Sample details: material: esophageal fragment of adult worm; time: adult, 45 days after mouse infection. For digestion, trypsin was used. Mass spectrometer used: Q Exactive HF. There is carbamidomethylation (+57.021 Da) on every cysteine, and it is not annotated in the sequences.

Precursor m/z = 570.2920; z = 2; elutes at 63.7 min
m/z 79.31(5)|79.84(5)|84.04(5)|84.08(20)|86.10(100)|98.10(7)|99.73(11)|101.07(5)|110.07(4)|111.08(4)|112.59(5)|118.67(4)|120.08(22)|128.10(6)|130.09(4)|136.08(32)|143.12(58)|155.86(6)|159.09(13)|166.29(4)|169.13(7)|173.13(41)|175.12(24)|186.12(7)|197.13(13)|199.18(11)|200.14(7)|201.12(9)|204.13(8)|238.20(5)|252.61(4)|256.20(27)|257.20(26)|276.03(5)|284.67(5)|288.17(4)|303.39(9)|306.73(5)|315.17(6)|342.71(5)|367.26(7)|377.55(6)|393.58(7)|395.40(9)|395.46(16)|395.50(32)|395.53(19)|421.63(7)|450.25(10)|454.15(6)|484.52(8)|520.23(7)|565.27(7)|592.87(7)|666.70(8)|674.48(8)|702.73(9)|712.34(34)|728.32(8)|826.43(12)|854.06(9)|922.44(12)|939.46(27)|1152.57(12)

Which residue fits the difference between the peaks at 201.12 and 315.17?
Observed difference: 114.05. Matching residue: asparagine (N). Residue mass: 114.04.

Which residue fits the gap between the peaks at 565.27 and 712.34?
The separation is 147.07, consistent with phenylalanine (F) at residue mass 147.07.

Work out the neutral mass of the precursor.
Mass (neutral) 1138.569 Da, computed as (m/z − 1.00728) × 2.

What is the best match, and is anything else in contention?
- SINLFDFQR (confidence 90%)

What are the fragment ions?
Q-NH3 immonium 84.04; L/I immonium 86.10; Q immonium 101.07; F immonium 120.08; a2 173.13; y1 175.12; b2 201.12; b3 315.17; y3 450.25; y4 565.27; y5 712.34; y7-NH3 922.44; y7 939.46

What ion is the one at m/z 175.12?
The ion y1 gives the peak at m/z 175.12; it corresponds to the last residue (R), charge 1+.